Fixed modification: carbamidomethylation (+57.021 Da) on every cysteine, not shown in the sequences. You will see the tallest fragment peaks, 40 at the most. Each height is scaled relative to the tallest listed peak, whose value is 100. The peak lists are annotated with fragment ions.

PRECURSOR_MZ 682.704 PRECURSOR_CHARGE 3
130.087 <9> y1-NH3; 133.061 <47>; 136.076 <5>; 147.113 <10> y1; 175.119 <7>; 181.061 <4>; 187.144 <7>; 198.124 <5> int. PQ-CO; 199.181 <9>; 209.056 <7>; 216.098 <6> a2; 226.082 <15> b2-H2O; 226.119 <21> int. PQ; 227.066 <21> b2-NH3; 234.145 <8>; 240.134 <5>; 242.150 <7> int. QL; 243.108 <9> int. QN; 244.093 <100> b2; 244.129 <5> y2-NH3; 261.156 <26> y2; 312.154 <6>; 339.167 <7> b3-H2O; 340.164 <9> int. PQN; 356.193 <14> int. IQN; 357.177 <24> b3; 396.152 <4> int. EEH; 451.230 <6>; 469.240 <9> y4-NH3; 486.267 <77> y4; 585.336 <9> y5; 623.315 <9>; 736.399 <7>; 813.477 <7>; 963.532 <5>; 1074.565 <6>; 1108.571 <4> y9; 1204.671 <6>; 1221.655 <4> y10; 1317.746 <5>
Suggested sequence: DQLIQNLLKEEHVPQNK
Confidence: secure
Molecular formula: C89H148N26O29
Theoretical neutral mass: 2045.0906 Da
Share of listed intensity explained: 71%
From protein: L-lactate dehydrogenase (LDHA, A0A9L0S7B8)
Measured neutral mass: 2045.090 Da

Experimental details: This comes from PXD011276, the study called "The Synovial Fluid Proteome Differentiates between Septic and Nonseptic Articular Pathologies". This sample is of Equus caballus origin. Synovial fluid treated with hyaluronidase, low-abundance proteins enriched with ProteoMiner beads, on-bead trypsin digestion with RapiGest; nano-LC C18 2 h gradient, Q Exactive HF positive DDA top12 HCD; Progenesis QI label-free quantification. Proteolytic enzyme: trypsin.